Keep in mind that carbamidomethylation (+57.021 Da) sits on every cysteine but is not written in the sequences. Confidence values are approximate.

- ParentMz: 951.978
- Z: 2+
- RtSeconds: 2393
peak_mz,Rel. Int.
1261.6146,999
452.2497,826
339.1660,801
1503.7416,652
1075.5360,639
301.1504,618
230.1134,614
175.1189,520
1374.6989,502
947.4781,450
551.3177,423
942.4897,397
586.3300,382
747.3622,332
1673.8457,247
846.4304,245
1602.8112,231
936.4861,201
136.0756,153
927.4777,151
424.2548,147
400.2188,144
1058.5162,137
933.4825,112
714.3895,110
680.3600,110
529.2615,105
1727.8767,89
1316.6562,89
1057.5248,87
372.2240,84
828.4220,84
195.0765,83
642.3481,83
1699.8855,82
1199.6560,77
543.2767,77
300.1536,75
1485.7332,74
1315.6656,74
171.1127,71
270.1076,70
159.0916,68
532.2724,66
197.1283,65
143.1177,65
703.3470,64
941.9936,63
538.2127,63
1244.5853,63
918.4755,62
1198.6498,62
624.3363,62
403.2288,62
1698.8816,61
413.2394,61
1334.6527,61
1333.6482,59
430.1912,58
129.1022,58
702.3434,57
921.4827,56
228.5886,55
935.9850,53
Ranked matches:
1) TQAVELWQTVSQELDR (0.99)
Chemical formula: C82H131N23O29
Calculated mass: 1901.9483 Da
Share of listed intensity explained: 58%
Protein: Sodium channel and clathrin linker 1 (SCLT1, Q96NL6)
Position in protein: 145-160
Protein's organism: Homo sapiens
Observed mass: 1901.941 Da
Fragment ions: 143.1177 = int(AV-CO), 159.0916 = immonium W, 171.1127 = int(AV), 175.1189 = y1, 230.1134 = b2, 300.1536 = int(AVE), 301.1504 = b3, 372.2240 = a4, 400.2188 = b4, 403.2288 = y3, 413.2394 = int(AVEL), 529.2615 = b5, 532.2724 = y4, 624.3363 = b6-H2O, 642.3481 = b6, 747.3622 = y6, 828.4220 = b7, 846.4304 = y7, 947.4781 = y8, 1057.5248 = b9, 1058.5162 = y9-NH3, 1075.5360 = y9, 1244.5853 = y10-NH3, 1261.6146 = y10, 1374.6989 = y11, 1485.7332 = y12-H2O, 1503.7416 = y12, 1602.8112 = y13, 1673.8457 = y14

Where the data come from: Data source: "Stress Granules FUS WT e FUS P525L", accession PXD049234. In terms of species, the sample is from Homo sapiens. Experimental condition: material: stress granule immunoprecipitate; genotype: FUS P525L; treatment: anti-GFP pull-down (GFP-G3BP1); stress: sodium arsenite 0.5 mM. The enzyme used for digestion was trypsin. The spectra come from Orbitrap Exploris 480, and fragmentation was by HCD.